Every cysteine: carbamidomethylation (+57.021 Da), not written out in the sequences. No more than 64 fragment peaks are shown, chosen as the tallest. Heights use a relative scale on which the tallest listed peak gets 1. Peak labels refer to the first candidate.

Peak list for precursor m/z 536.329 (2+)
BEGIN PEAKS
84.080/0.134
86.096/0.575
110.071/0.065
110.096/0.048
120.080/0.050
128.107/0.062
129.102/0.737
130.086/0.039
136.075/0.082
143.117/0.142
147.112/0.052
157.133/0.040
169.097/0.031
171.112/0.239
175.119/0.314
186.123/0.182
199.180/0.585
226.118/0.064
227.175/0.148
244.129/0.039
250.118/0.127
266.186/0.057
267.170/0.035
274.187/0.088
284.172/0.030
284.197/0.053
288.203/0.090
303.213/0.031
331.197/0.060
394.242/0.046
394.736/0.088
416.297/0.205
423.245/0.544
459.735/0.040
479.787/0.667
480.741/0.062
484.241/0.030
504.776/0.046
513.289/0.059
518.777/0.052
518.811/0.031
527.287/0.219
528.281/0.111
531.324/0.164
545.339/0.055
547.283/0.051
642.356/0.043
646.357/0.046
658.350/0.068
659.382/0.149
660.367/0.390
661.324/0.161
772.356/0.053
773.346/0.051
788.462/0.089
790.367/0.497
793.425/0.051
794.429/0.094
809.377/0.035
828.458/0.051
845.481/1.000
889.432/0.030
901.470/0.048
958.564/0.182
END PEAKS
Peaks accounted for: [(175.119, "y1"), (288.203, "y2"), (416.297, "y3"), (531.324, "y4"), (660.367, "y5"), (788.462, "y6"), (394.736, "y6++"), (845.481, "y7"), (423.245, "y7++"), (958.564, "y8"), (479.787, "y8++"), (227.175, "b2"), (284.197, "b3"), (642.356, "y5-H2O"), (828.458, "y7-NH3"), (266.186, "b3-H2O"), (199.180, "a2"), (143.117, "LG-CO internal"), (171.112, "LG internal"), (186.123, "GK internal"), (244.129, "DK internal"), (84.080, "K-NH3 immonium"), (86.096, "L/I immonium")]
Rank 1: ILGKEDKIR
Match confidence: secure
PTMs: none; Elemental formula: C47H86N14O14; Intensity explained: 62%; Bond coverage: 8 of 8; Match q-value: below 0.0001; Order not shown by the fragments: none

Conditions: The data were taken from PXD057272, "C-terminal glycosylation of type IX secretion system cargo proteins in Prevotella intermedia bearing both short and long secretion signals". Material from Prevotella intermedia ATCC 25611 = DSM 20706 was analysed. Experimental condition: strain: ATCC 25611; medium: brain-heart infusion and tryptic soy broth with hemin, vitamin K and cysteine; time: 24 h growth. The proteins underwent trypsin digestion. These spectra were measured on Orbitrap Fusion Lumos.